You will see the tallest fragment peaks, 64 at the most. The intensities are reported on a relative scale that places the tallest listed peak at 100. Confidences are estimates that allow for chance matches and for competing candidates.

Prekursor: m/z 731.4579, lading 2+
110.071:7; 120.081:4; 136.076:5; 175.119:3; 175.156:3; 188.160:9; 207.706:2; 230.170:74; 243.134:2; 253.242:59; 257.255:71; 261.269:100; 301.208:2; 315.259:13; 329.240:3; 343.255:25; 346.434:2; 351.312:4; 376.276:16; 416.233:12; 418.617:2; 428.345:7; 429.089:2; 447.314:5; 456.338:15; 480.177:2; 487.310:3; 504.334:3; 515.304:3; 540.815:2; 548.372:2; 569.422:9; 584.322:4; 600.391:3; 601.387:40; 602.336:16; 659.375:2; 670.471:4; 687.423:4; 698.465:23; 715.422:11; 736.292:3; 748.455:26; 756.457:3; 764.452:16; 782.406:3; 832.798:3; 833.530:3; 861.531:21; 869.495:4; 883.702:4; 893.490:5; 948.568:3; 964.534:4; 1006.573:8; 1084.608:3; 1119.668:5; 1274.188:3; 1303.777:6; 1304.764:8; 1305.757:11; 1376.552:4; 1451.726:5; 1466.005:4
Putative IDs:
1. (+229.16)-LILEYPQK(+229.16) (confidence 99%)
Modifications: a TMT 6/10/11-plex tag on the N-terminus and a TMT 6/10/11-plex tag on K8
Elemental formula: C64[13C]8H118N12[15N]2O17
Calculated monoisotopic mass: 1460.9008 Da
Error: +0.3 ppm
Intensity explained: 40%
Backbone bonds with an ion: 7 of 7
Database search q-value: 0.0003
Protein: Stalled ribosome sensor GCN1-like N-terminal domain-containing protein (MGAL_10B058950, A0A8B6DES8)
Organism: Mytilus galloprovincialis
Order not shown by the fragments: none
Assigned peaks: 136.076 (imm. Y); 230.170 (whole tag); 315.259 (a1); 343.255 (b1); 376.276 (y1); 428.345 (a2); 456.338 (b2); 487.310 (y2-NH3); 504.334 (y2); 569.422 (b3); 601.387 (y3); 670.471 (a4); 698.465 (b4); 764.452 (y4); 833.530 (a5); 861.531 (b5); 893.490 (y5); 1006.573 (y6); 1119.668 (y7)
Apparently also in the isolation window: (+229.16)-ADVSLPGFAK(+229.16) (2+, m/z 731.94): 416.233 (b2); 447.314 (y2); 515.304 (b3); 602.336 (b4); 715.422 (b5); 748.455 (y5); 869.495 (b7); 948.568 (y7)

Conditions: The sample was taken from Mytilus galloprovincialis. Conditions of this sample: run type: fraction series; material: gills; mixed conditions: control, solvent control (acetone) and TDCPP 10 µg/L at 7 and 28 days; extract: high pH reversed-phase peptide fraction; fraction: fraction 6. Digestion: trypsin. Mass spectrometer used: LTQ Orbitrap Elite.